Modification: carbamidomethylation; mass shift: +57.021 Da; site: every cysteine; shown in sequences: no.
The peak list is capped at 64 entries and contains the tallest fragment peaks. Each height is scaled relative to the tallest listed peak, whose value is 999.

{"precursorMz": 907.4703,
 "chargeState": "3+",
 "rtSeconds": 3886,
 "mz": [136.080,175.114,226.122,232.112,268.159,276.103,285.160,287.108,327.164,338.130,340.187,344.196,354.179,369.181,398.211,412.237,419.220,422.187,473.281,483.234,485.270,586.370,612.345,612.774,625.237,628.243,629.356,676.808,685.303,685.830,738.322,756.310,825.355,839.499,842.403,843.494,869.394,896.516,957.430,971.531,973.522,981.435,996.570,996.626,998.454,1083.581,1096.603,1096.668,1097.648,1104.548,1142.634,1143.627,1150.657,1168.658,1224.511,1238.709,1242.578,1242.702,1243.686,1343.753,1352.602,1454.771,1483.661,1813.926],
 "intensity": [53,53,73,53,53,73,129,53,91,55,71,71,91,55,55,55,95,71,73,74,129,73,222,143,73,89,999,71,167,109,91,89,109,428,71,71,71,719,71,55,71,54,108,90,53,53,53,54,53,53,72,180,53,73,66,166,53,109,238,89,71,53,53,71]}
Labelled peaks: 419.220 (y4) | 629.356 (y6) | 839.499 (y8) | 896.516 (y9) | 1238.709 (y13) | 285.160 (b3) | 485.270 (b5) | 842.403 (b8) | 344.196 (y3-H2O) | 612.345 (y6-NH3) | 1150.657 (y12-NH3) | 354.179 (b4-H2O) | 1224.511 (b12-NH3) | 1352.602 (b13-NH3)
Possible identities:
  IGNSLENNGNNNQLAATVGPIPLGNTK	90%
Modifications: none; Precursor mass error: +0.1 ppm; Intensity explained: 46%; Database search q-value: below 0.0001; Neutral mass: 2719.389 Da; Residues the ladder does not order: I1-N3, S4-L5, E6-N8, G9-L14, A15-V18, P20-I21, P22-L23, G24-K27

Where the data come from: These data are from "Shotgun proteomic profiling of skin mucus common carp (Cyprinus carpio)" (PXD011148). Species: Cyprinus carpio. Conditions of this sample: material: skin mucus; treatment: Ichthyophthirius multifiliis exposure by cohabitation; time: 1 day post-exposure; group: exposed 1 day. Digestion: trypsin. MS/MS acquired on TripleTOF 5600.